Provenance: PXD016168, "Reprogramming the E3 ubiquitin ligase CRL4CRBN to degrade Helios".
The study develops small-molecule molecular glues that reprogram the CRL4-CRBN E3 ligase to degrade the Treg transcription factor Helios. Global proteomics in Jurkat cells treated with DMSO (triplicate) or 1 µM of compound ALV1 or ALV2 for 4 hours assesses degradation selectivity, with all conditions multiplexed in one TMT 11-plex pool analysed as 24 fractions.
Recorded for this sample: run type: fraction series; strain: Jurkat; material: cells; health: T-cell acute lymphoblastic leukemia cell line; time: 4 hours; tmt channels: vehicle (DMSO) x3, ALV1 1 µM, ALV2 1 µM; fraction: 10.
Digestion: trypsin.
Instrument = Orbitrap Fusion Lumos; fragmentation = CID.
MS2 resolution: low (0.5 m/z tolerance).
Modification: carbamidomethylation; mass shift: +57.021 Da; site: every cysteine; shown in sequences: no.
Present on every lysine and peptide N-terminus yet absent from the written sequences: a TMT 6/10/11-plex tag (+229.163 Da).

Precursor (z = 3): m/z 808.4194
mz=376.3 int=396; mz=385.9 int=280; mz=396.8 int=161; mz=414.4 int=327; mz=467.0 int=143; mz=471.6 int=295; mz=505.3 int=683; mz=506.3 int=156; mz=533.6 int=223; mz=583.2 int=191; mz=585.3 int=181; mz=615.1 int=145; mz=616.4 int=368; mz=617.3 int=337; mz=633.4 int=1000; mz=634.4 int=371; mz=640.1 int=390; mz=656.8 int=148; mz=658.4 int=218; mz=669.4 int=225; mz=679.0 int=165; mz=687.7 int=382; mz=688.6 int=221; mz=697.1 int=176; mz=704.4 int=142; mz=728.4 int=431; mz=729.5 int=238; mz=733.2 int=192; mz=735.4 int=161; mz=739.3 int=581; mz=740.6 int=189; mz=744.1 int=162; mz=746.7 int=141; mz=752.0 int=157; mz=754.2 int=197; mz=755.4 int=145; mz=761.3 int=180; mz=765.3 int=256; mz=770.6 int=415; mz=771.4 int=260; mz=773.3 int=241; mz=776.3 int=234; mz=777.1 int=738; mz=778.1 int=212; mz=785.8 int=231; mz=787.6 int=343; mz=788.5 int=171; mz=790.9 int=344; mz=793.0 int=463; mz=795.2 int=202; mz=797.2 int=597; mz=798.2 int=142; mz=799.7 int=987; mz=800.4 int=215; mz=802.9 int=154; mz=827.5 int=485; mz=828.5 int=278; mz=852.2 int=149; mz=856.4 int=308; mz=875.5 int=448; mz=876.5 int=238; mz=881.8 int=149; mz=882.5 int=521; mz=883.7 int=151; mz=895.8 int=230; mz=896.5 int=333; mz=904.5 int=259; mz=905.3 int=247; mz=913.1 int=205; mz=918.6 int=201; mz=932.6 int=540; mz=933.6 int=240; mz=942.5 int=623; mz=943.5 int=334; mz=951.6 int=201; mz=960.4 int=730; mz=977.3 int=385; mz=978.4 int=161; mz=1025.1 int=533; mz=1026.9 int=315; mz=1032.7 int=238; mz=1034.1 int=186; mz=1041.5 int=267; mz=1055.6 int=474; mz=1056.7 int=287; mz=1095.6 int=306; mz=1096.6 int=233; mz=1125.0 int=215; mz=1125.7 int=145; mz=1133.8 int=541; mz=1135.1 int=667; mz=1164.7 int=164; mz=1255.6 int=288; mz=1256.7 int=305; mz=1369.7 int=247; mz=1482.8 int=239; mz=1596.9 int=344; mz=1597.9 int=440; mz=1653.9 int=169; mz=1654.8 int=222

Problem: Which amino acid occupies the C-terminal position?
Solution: That is lysine (K).

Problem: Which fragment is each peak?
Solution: 376.3 y1 | 385.9 y4++ | 414.4 y5++ | 505.3 y2 | 506.3 y2 M+1 | 633.4 y3 | 634.4 y3 M+1 | 728.4 b4 | 729.5 b4 M+1 | 746.7 y10++ | 770.6 y4 | 771.4 y4 M+1 | 827.5 y5 | 828.5 y5 M+1 | 875.5 b5 | 876.5 b5 M+1 | 913.1 y13++ | 932.6 b6 | 933.6 b6 M+1 | 942.5 y6 | 943.5 y6 M+1 | 960.4 b14++ | 977.3 y14++ | 1055.6 y7 | 1056.7 y7 M+1 | 1095.6 b7 | 1096.6 b7 M+1 | 1255.6 b8 | 1596.9 b11 | 1653.9 b12

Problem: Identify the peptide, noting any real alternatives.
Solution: LQQEFGYCILDGHQEK
Conf.: 0.99

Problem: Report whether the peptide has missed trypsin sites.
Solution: None were missed.

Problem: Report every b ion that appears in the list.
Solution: b4, b5, b6, b7, b8, b11, b12 and b14.

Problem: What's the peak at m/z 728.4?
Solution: The peak at m/z 728.4 is b4: the first 4 residues (LQQE), charge 1+.

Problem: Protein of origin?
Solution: DNA topoisomerase I, mitochondrial (TOP1MT, Q969P6), residues 170 to 185.